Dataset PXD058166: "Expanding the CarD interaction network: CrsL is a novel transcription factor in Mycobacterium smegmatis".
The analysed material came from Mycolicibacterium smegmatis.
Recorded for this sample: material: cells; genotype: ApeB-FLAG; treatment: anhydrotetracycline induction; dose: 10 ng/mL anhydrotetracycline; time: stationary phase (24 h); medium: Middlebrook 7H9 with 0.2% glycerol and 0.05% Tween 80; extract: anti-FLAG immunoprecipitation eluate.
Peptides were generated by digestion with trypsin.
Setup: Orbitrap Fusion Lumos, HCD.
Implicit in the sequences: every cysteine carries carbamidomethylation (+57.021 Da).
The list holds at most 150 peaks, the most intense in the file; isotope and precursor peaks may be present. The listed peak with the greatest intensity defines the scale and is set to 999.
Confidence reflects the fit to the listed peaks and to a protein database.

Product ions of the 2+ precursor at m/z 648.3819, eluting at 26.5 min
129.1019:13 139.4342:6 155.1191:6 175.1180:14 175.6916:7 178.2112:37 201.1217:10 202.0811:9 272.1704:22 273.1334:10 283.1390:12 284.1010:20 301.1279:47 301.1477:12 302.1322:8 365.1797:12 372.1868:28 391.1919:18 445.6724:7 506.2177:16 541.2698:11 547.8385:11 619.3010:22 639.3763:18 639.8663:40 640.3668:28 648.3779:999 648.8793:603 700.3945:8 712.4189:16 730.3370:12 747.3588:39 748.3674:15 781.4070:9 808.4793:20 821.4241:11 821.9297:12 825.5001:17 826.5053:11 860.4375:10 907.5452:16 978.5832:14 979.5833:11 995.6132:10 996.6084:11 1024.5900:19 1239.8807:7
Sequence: NSVAVLNAVRPR (0.99)
Modifications: none
Monoisotopic mass: 1294.7470 Da
Precursor mass error: +1.8 ppm
Matched intensity: 84%
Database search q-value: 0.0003
Taxon: Mycolicibacterium smegmatis
What each peak is: 648.3779: p(2+), 648.8793: p(2+) iso1, 639.8663: p-NH3(2+), 372.1868: b4, 640.3668: p-NH3(2+) iso1, 272.1704: y2, 808.4793: y7-NH3, 1024.5900: b10, 639.3763: p-H2O(2+), 825.5001: y7, 907.5452: y8-NH3, 712.4189: y6, 175.1180: y1, 978.5832: y9-NH3, 301.1477: b3, 283.1390: b3-H2O, 996.6084: y9 iso1, 547.8385: y10(2+), 826.5053: y7 iso1, 979.5833: y9-NH3 iso1, 995.6132: y9, 202.0811: b2